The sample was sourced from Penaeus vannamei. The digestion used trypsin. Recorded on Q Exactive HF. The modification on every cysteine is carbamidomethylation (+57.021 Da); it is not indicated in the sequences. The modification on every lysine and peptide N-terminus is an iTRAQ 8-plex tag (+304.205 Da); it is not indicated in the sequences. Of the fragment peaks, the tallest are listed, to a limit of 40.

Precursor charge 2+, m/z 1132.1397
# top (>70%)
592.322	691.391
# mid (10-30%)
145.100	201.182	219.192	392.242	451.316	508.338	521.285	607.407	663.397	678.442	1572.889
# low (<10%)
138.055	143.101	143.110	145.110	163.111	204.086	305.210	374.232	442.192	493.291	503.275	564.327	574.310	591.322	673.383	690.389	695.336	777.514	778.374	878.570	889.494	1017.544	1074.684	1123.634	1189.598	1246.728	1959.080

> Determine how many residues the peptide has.
The peptide is 17 residues long.

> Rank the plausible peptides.
SEAVPTQDGPVTVAVGK
Confidence: 99%

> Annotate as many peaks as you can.
691.391: b4
592.322: b3
508.338: y2
1572.889: y13
521.285: b2
678.442: y4
663.397: a4
451.316: y1
607.407: y3
392.242: b1
564.327: a3
305.210: whole tag
878.570: y6
442.192: int PTQD
777.514: y5
1189.598: b9
1246.728: y10
493.291: a2
1017.544: b7
673.383: b4-18
503.275: b2-18
574.310: b3-18
1123.634: prec-17^2
1074.684: y8
889.494: b6